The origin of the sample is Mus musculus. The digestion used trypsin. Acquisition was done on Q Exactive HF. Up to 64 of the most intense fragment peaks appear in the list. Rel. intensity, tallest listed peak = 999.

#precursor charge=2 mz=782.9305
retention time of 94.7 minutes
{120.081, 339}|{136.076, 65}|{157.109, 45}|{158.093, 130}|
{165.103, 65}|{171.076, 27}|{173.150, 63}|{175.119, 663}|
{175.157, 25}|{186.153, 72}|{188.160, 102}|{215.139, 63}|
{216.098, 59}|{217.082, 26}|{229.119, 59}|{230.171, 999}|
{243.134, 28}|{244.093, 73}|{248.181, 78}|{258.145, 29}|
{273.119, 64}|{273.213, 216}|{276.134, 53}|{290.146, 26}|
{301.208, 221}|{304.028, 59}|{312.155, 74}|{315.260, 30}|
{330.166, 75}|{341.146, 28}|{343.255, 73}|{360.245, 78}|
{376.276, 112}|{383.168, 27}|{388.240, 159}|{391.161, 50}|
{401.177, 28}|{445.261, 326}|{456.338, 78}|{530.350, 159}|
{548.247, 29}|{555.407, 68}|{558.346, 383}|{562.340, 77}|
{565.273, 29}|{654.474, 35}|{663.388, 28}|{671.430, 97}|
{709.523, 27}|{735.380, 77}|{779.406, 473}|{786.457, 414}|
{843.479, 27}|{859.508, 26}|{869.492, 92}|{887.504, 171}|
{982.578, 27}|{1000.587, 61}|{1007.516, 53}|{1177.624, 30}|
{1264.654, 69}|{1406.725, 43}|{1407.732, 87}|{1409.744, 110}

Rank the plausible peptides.
1) (tmt)-ASGIIDTLFQDR, 0.99

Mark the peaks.
tag ion = 230.171, y1 = 175.119, y6 = 779.406, b6 = 786.457, b4 = 558.346, immonium F = 120.081, b3 = 445.261, b1 = 301.208, a1 = 273.213, b7 = 887.504, b2 = 388.240, a4 = 530.350, y1-NH3 = 158.093, b5 = 671.430, b7-H2O = 869.492, a2 = 360.245, int(IDT) = 330.166, int(IDT-H2O) = 312.155, int(QD) = 244.093, y11 = 1264.654, y2-NH3 = 273.119, int(TL) = 215.139, b8 = 1000.587, int(ID) = 229.119, int(QD-CO) = 216.098, int(FQ) = 276.134, y8 = 1007.516, int(FQD) = 391.161, y1-H2O = 157.109, y10 = 1177.624, y4-NH3 = 548.247, y4 = 565.273, int(SGI) = 258.145, y3-NH3 = 401.177, b8-H2O = 982.578, int(DT) = 217.082, a7 = 859.508, y2 = 290.146